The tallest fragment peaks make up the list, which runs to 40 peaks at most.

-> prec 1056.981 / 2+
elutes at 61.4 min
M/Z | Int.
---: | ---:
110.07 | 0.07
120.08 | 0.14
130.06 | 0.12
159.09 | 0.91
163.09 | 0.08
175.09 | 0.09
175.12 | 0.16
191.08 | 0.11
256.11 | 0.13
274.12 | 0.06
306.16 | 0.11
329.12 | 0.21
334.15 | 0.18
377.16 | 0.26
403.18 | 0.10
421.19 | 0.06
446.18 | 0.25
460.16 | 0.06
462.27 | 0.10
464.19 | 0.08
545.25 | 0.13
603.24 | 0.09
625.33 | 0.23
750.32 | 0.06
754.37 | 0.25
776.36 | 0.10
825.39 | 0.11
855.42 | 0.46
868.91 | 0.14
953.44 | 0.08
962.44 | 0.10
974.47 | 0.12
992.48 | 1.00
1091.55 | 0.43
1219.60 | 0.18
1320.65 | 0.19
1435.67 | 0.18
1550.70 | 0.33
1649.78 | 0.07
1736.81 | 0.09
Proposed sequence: [+43.0058]-FWSVDDTQVHTEYSSLR (confidence 99%)
Modifications: carbamylation on the N-terminus; Matched intensity: 84%; Source protein: 4-hydroxyphenylpyruvate dioxygenase (HPD, P32754); Residues: 209-225; Neutral mass: 2111.947 Da; Stretches of unproven order: S14-L16
Marked peaks:
992.48	y8
159.09	immonium W
855.42	y7
1091.55	y9
1550.70	y13
377.16	b2
446.18	b3-H2O
754.37	y6
625.33	y5
1320.65	y11
1219.60	y10
1435.67	y12
175.12	y1
120.08	immonium F
868.91	y15(2+)
256.11	WS-H2O internal
545.25	b4-H2O
974.47	y8-H2O
191.08	b1
825.39	y14(2+)
462.27	y4
1736.81	y15
163.09	a1
953.44	y16-NH3(2+)
464.19	b3
110.07	immonium H
1649.78	y14
274.12	WS internal
460.16	DDTQ internal

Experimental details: Sample: Homo sapiens. Experimental condition: clinical group: histologically normal; time: adult; material: liver; extract: basic reversed-phase peptide fractionation; method: basic reversed-phase fractionation, LTQ Orbitrap Velos; fraction: 12. Digestion protease: trypsin. The fragments were produced by HCD.